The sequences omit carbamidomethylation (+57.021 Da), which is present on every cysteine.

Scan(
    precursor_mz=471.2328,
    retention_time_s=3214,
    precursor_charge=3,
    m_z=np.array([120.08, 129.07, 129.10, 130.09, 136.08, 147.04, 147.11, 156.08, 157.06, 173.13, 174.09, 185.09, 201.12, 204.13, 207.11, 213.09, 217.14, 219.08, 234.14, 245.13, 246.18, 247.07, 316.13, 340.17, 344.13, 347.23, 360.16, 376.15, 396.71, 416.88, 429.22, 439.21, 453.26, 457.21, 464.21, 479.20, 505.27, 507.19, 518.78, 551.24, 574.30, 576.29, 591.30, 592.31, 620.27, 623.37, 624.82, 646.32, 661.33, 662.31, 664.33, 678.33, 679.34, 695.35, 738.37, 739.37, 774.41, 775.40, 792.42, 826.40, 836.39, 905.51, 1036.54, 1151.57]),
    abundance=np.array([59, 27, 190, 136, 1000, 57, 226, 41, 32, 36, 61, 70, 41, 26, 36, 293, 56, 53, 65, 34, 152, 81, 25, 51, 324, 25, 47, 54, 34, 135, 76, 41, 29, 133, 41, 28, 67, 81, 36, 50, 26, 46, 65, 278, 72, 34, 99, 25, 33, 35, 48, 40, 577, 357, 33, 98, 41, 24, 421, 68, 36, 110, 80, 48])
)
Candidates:
1. YPDMILSSSRDK 99%
Elemental formula: C60H98N16O21S
Calculated mass: 1410.6813 Da
Intensity explained: 76%
Bond coverage: 9 of 11
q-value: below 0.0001
Protein match: Small ribosomal subunit protein RACK1 (LOC113499550, A0A7E5W5F8)
Position in protein: 27-38
Explained peaks: 129.10 [y(1)-H2O], 130.09 [y(1)-NH3], 136.08 [immonium Y], 147.11 [y(1)], 173.13 [internal LS-CO], 185.09 [internal PD-CO], 201.12 [internal LS], 213.09 [internal PD], 217.14 [internal MI-CO], 219.08 [internal DM-CO], 245.13 [internal MI], 247.07 [internal DM], 340.17 [y(6)²⁺], 344.13 [internal PDM], 360.16 [internal DMI], 376.15 [b(3)], 396.71 [y(7)²⁺], 416.88 [y(11)³⁺], 453.26 [y(8)²⁺], 457.21 [internal PDMI], 479.20 [a(4)], 505.27 [y(4)], 507.19 [b(4)], 518.78 [y(9)²⁺], 574.30 [y(5)-H2O], 576.29 [y(10)²⁺], 592.31 [y(5)], 620.27 [b(5)], 624.82 [y(11)²⁺], 661.33 [y(6)-H2O], 662.31 [y(6)-NH3], 679.34 [y(6)], 774.41 [y(7)-H2O], 792.42 [y(7)], 905.51 [y(8)], 1036.54 [y(9)], 1151.57 [y(10)]

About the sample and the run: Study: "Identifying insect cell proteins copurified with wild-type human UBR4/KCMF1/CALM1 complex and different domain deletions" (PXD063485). The sample material stems from Trichoplusia ni. Sample conditions: strain: High Five cells; material: purified recombinant human UBR4/KCMF1/CALM1 complex with copurified insect proteins; extract: HisTrap affinity and size-exclusion purification. The proteins underwent trypsin digestion. Instrument and fragmentation method: Orbitrap Exploris 480, HCD.